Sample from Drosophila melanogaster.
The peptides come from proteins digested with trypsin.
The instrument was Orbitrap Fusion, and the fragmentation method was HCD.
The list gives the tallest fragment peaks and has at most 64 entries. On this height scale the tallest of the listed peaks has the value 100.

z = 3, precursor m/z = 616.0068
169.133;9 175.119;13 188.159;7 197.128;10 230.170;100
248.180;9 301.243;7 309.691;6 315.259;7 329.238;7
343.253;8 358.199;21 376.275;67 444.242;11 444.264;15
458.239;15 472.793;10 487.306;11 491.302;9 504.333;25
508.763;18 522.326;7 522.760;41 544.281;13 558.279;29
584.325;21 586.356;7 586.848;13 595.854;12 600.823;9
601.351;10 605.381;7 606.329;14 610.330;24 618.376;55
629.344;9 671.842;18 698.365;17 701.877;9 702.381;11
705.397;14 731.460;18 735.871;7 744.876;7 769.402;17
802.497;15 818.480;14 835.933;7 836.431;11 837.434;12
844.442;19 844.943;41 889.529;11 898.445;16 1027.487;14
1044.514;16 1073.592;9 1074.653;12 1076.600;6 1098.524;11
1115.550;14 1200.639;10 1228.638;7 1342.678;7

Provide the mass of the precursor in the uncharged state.
1844.999 Da. Working: subtract the proton mass 1.00728 from the m/z, then multiply by 3.

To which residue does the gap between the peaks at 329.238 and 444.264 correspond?
Observed 115.026, residue mass 115.027, matched to aspartate (D).

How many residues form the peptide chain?
Length: 12 residues.

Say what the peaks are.
376.275 [y1+] | 504.333 [y2+] | 618.376 [y3+] | 309.691 [y3++] | 731.460 [y4+] | 802.497 [y5+] | 701.877 [y10++] | 329.238 [b1+] | 444.264 [b2+] | 358.199 [b4++] | 458.239 [b6++] | 1044.514 [b7+] | 522.760 [b7++] | 1115.550 [b8+] | 558.279 [b8++] | 1228.638 [b9+] | 1342.678 [b10+] | 671.842 [b10++] | 735.871 [b11++] | 487.306 [y2-NH3+] | 601.351 [y3-NH3+] | 698.365 [b4-NH3+] | 769.402 [b5-NH3+] | 898.445 [b6-NH3+] | 1027.487 [b7-NH3+] | 1098.524 [b8-NH3+] | 301.243 [a1+] | 1200.639 [a9+] | 610.330 [prec-NH3+++] | 230.170 [intact tag] | 702.381 [y10++ M+1]

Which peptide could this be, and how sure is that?
[TMT6plex]-VDRDAEEALNQK[TMT6plex]
Probability: 99%

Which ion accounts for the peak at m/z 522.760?
Peak at m/z 522.760, assigned b7++: the first 7 residues (VDRDAEE), charge 2+.

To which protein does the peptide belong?
Myosin heavy chain-like, isoform B (Mhcl, Q8INC3), residues 1779 to 1790.

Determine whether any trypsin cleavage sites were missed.
The sequence shows 1: after R3.

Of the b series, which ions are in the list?
b1, b2, b4, b6, b7, b8, b9, b10 and b11.